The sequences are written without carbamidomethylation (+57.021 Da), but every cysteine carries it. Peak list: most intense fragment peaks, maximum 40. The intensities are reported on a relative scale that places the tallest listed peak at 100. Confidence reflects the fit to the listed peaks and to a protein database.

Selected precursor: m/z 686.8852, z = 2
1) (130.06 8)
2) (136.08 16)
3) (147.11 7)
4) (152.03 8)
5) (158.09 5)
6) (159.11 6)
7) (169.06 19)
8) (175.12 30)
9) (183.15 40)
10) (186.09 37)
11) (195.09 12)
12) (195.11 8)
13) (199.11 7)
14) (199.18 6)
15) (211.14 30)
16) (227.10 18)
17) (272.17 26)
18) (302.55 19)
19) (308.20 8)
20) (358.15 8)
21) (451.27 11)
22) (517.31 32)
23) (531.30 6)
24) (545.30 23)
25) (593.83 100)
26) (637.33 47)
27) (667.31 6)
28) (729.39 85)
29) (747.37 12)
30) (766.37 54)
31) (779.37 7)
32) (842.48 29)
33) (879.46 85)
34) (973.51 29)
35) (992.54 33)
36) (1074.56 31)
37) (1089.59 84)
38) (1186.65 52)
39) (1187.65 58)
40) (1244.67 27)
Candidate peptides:
1. KGLTMLPDAISAR	0.99
Chemical formula: C59H105N17O18S
Calculated monoisotopic mass: 1371.7544 Da
Explained intensity: 30%
Cleavages seen: 8 of 12
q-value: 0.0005
Protein match: Protoporphyrinogen oxidase (KK1_003887, A0A151SSA5)
Organism: Cajanus cajan
Observed mass: 1371.756 Da
Peak labels:
175.12,y1 +R
517.31,y5
729.39,y7 +PD
842.48,y8 +L
973.51,y9 +M
1074.56,y10 +T
1187.65,y11 +L
1244.67,y12 +G
531.30,b5
158.09,y1-NH3
Likely co-fragmented peptide: GQPPIIEGELYR, 2+, precursor 686.37. Ions: b2 186.09, y3 451.27, y5 637.33, y6 766.37, y7 879.46, y8 992.54, y9 1089.59, y10 1186.65

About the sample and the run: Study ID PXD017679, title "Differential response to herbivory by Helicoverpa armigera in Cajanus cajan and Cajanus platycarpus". The biological source of the sample is Cajanus cajan. The sample: material: leaf. Proteins were digested with trypsin. MS/MS acquired on Q Exactive HF.